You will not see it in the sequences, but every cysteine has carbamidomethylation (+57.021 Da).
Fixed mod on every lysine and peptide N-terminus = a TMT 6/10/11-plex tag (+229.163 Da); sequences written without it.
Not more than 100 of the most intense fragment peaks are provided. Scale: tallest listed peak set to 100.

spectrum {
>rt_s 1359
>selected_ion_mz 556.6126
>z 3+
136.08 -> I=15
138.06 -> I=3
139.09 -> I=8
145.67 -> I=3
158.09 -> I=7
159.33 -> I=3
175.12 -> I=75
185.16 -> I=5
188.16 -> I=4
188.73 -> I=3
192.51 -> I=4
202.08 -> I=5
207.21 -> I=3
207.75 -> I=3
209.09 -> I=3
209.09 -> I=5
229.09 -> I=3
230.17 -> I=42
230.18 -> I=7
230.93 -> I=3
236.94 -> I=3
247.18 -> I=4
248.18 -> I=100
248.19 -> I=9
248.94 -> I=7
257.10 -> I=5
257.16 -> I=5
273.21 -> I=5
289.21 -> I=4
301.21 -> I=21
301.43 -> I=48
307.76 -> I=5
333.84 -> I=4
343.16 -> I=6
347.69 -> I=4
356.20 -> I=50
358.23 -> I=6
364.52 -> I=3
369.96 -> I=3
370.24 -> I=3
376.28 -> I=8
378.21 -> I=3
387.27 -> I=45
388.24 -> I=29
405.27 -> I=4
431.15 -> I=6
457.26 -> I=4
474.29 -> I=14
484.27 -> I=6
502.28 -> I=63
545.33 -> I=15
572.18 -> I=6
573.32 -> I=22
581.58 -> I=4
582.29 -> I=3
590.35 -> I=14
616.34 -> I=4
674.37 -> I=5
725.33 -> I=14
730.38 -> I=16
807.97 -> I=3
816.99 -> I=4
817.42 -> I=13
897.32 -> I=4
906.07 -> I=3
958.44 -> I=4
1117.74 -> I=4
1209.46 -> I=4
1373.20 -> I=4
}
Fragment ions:
m/z 175.12: y1
m/z 387.27: y3
m/z 616.34: y5
m/z 730.38: y6
m/z 817.42: y7
m/z 301.21: b1
m/z 388.24: b2
m/z 502.28: b3
m/z 573.32: b4
m/z 158.09: y1-NH3
m/z 257.16: y2-NH3
m/z 370.24: y3-NH3
m/z 484.27: b3-H2O
m/z 273.21: a1
m/z 474.29: a3
m/z 545.33: a4
m/z 343.16: NDL internal
m/z 431.15: SNND internal
m/z 230.17: whole tag
Rank 1: ASNAMM[Oxidation]SNNDLVR
Confidence: toss-up
Lower-ranked matches: ASNAM[Oxidation]MSNNDLVR [long shot]
Too few site-determining ions to place the modification firmly.

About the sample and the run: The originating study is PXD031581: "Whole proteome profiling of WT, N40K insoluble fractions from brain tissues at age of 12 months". The sample analysed here came from Mus musculus. Recorded for this sample: run type: fraction series; material: hippocampus; time: 12 months of age; extract: RIPA-insoluble fraction (8 M urea, 2% SDS); tmt mix: wild type and N40K transgenic; fraction: 32. The proteins had been digested by trypsin. MS2 spectra: HCD, acquired on Q Exactive HF.